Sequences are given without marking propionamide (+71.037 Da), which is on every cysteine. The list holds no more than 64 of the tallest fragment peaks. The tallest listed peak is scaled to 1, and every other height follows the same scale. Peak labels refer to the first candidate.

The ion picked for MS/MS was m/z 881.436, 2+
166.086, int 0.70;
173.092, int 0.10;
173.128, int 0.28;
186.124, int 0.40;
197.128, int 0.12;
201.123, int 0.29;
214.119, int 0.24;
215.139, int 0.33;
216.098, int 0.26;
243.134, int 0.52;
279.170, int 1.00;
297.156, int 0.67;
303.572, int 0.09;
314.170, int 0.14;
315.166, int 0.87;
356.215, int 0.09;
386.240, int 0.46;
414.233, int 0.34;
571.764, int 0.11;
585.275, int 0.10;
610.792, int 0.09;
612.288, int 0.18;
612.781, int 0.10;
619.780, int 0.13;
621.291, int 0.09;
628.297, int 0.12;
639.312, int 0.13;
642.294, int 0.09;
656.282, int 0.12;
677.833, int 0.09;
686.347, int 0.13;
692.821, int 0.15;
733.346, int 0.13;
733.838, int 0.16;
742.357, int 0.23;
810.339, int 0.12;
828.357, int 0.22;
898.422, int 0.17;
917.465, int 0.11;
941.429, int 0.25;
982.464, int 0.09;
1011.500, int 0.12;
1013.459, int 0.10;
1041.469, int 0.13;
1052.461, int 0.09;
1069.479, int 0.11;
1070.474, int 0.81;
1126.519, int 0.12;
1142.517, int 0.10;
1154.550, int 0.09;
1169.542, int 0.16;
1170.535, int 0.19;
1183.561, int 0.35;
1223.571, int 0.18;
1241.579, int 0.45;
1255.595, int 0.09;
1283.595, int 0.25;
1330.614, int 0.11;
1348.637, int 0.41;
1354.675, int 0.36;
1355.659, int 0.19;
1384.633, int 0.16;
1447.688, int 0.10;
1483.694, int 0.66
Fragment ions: y1 = 166.09 | internal TA = 173.09 | a2 = 173.13 | internal NV-CO = 186.12 | b2 = 201.12 | internal NV = 214.12 | internal LE-CO = 215.14 | internal TN = 216.10 | internal LE = 243.13 | y2 = 279.17 | b3-H2O = 297.16 | internal ALE = 314.17 | b3 = 315.17 | internal LEL = 356.22 | a4 = 386.24 | b4 = 414.23 | b13-H2O++ = 612.29 | b13-NH3++ = 612.78 | b13++ = 621.29 | b14++ = 677.83 | b15-H2O++ = 733.35 | b15-NH3++ = 733.84 | b15++ = 742.36 | y8 = 917.47 | b10 = 982.46 | b11-NH3 = 1052.46 | b11 = 1069.48 | b12 = 1170.54 | b13-H2O = 1223.57 | b13 = 1241.58 | y13-H2O = 1330.61 | y13 = 1348.64 | b14 = 1354.68 | y14 = 1447.69 | b15 = 1483.69
ID: VTNVGDGTTHSTALELF (99%)
Modifications: none | Chemical formula: C76H120N20O28 | From protein: Argininosuccinate synthase (ASS1, P14568) | Species: Bos taurus | Termini: one end was not made by the enzyme

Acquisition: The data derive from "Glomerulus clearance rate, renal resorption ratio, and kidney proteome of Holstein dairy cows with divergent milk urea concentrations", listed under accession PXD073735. Sample source (organism): Bos taurus. Digest: trypsin. Instrument: Q Exactive HF.